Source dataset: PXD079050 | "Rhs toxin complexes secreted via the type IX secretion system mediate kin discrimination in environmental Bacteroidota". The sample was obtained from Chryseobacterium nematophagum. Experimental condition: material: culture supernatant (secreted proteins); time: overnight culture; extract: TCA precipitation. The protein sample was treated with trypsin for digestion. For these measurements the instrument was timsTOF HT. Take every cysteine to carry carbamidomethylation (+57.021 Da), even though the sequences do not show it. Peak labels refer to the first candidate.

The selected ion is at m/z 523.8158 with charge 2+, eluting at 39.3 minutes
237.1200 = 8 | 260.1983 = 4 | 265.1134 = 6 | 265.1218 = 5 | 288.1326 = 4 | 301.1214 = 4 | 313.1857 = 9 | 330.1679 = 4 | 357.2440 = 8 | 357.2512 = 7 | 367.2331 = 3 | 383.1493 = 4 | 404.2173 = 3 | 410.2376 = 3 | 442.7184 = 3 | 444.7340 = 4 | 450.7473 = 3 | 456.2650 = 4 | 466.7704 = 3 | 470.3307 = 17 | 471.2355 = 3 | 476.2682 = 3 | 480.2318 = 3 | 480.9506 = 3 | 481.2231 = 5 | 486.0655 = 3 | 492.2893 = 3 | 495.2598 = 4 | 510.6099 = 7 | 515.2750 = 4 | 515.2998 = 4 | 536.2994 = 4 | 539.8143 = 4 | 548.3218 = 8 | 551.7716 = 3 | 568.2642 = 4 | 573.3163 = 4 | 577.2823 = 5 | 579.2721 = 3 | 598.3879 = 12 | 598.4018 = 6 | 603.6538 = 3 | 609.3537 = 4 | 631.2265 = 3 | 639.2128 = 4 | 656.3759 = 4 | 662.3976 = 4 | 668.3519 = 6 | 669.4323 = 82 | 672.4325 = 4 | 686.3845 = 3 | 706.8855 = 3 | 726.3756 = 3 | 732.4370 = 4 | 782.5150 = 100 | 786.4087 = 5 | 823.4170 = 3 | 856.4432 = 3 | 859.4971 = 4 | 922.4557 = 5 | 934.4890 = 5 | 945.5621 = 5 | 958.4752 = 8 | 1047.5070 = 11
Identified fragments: a2 at 237.1200 | y2 at 260.1983 | b2 at 265.1218 | int IAQ at 313.1857 | y3 at 357.2512 | y4 at 470.3307 | prec-NH3^2 at 515.2998 | y5 at 598.3879 | y6 at 669.4323 | y7 at 782.5150 | y8 at 945.5621
Sequences that fit: {"TYIAQLPIK": "99%"}
Mods: none; Matched intensity: 52%; Precursor neutral mass: 1045.617 Da; Residues the ladder does not order: I8-K9